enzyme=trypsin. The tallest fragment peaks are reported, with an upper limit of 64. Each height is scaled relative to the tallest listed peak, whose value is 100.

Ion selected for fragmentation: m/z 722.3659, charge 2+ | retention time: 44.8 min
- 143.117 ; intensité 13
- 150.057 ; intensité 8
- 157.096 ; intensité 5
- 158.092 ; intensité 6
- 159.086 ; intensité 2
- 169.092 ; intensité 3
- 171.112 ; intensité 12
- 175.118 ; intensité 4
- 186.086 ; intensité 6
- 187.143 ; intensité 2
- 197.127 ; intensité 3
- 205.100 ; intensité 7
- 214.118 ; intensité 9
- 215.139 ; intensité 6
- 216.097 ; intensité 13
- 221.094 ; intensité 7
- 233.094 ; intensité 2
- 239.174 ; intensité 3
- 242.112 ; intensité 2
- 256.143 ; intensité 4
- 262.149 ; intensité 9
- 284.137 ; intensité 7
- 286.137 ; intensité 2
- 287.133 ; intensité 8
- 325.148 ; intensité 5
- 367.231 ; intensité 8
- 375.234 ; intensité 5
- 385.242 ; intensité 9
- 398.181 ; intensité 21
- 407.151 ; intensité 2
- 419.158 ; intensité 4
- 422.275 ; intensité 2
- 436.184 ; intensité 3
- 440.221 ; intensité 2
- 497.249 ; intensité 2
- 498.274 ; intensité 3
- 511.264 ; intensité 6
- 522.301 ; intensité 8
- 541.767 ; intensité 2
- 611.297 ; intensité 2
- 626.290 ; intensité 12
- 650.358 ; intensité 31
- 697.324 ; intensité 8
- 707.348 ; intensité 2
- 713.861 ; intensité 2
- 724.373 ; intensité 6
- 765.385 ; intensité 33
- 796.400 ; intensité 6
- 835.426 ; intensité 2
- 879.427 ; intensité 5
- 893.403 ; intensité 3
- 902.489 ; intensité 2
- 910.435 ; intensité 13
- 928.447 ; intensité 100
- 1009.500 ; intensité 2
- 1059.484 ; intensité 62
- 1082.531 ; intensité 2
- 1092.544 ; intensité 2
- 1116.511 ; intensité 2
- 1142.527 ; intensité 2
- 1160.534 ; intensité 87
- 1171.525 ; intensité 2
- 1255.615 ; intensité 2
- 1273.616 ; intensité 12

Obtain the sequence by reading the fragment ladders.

Precursor m/z 722.3659 at 2+ works out to 1442.717 Da neutral mass.

y fragments, read from the C-terminus, starting with one water and one proton (19.018):
y1 175.118: +156.100 = R
y2 262.149: +87.031 = S
y3 375.234: +113.085 = L/I
y4 522.301: +147.067 = F
y5 650.358: +128.057 = Q
y6 765.385: +115.027 = D
y7 928.447: +163.062 = Y
y8 1059.484: +131.037 = M
y9 1160.534: +101.050 = T
y10 1273.616: +113.082 = L/I
Spacing between the final y ion and MH+: 170.11 = possibly A + V, or G + L/I

Stepping through the b ions from the N-terminus, beginning from a proton (1.007):
b2 171.112: +170.105 = possibly A + V, or G + L/I
b4 385.242: +214.130 = possibly L/I + T

So far the sequence reads [gap 170.105]LTMYDQFLSR, with masses in place of the unread parts. Mass does not tell L from I, so L stands for either.

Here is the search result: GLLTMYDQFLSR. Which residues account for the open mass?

The gap of 170.105 is GL, calculated 170.106.
Calculated mass 1442.723 Da; observed 1442.717 Da.

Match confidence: 99%
Peak assignments:
143.117: a2
158.092: y1-17
171.112: b2
175.118: y1
187.143: internal LT-28
197.127: internal LT-18
205.100: internal TM-28
215.139: internal LT
233.094: internal TM
262.149: y2
367.231: b4-18
375.234: y3
385.242: b4
407.151: internal YDQ
498.274: b5-18
522.301: y4
650.358: y5
765.385: y6
910.435: y7-18
928.447: y7
1059.484: y8
1142.527: y9-18
1160.534: y9
1255.615: y10-18
1273.616: y10